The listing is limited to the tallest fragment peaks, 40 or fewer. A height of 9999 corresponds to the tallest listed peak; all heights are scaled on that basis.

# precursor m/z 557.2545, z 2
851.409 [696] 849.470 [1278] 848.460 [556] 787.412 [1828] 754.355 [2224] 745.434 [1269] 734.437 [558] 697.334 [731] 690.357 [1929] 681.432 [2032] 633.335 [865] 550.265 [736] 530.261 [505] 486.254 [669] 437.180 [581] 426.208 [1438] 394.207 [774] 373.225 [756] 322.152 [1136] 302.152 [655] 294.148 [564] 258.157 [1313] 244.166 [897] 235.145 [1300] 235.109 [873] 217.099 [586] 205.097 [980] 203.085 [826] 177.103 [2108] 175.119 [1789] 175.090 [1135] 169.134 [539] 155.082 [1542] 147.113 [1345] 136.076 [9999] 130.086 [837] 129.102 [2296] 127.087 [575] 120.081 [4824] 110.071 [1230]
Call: FDPGFIDM(+15.99)R
Estimated confidence: confident, 99%
Modifications: oxidation on M8
Elemental formula: C50H72N12O15S
Calculated monoisotopic mass: 1112.4961 Da
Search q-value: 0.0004
Neutral mass: 1112.494 Da
Order taken from the database: F1-D2
Fragment matches: 120.081 is immonium F, 175.119 is y1, 235.109 is a2, 258.157 is y2-CH4SO, 302.152 is internal PGF, 322.152 is y2, 394.207 is y7-CH4SO²⁺, 426.208 is y7²⁺, 437.180 is y3, 530.261 is internal PGFID, 550.265 is y4, 633.335 is y5-CH4SO, 690.357 is y6-CH4SO, 697.334 is y5, 754.355 is y6, 787.412 is y7-CH4SO, 851.409 is y7

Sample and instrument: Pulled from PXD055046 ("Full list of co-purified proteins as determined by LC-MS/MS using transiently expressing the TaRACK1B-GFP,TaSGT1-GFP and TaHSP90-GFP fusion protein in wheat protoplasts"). Sample: Triticum aestivum. Conditions of this sample: material: protoplasts; genotype: transient expression of TaSGT1-GFP; treatment: bait TaSGT1-GFP; time: 16 h after transfection; extract: immunoprecipitation eluate. Digest: trypsin. The technique used to fragment the peptides was HCD.